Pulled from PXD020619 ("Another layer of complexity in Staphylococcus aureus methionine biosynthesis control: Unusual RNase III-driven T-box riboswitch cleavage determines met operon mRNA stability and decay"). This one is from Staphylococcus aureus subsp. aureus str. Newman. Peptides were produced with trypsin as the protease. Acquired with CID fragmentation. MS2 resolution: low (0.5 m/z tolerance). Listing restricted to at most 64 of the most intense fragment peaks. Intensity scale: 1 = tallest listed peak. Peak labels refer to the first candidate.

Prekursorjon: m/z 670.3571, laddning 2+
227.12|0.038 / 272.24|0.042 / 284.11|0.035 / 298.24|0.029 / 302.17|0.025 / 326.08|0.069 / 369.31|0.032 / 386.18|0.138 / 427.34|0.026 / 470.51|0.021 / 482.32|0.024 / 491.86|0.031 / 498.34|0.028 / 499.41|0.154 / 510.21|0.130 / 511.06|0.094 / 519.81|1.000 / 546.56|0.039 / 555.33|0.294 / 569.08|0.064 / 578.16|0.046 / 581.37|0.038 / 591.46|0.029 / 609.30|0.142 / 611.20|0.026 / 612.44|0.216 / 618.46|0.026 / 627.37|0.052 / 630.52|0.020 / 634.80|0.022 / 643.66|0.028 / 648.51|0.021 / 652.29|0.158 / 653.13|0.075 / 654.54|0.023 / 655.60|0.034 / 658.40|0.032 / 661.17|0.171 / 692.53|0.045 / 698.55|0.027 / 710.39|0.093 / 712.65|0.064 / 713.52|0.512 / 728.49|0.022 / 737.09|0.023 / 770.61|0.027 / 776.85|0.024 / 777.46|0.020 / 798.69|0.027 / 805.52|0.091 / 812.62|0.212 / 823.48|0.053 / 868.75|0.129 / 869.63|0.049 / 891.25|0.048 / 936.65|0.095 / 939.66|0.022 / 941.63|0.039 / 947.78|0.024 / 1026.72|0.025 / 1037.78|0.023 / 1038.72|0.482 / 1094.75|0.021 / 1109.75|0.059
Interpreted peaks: 272.24: y2+ +SR(+10.01); 386.18: y3+ +N; 499.41: y4+ +L; 612.44: y5+ +L; 713.52: y6+ +T; 812.62: y7+ +V; 941.63: y8+ +E; 1038.72: y9+ +P; 519.81: y9++; 1109.75: y10+ +A; 555.33: y10++; 302.17: b3+ +ETA; 627.37: b6+ +PEV; 728.49: b7+ +T; 369.31: y3-NH3+; 482.32: y4-NH3+; 510.21: b5-H2O+; 609.30: b6-H2O+; 710.39: b7-H2O+; 823.48: b8-H2O+; 936.65: b9-H2O+
First choice: ETAPEVTLLNSR(+10.01)
How sure: 0.99
Alternatives: none
Mods: a heavy SILAC label on R12 | Formula: C50[13C]6H96N12[15N]4O21 | Intensity explained: 67% | Bond coverage: 9 of 11 | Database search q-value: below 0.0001 | Observed mass: 1338.700 Da | Order not fixed by the main ion series: E1-T2, S11-R12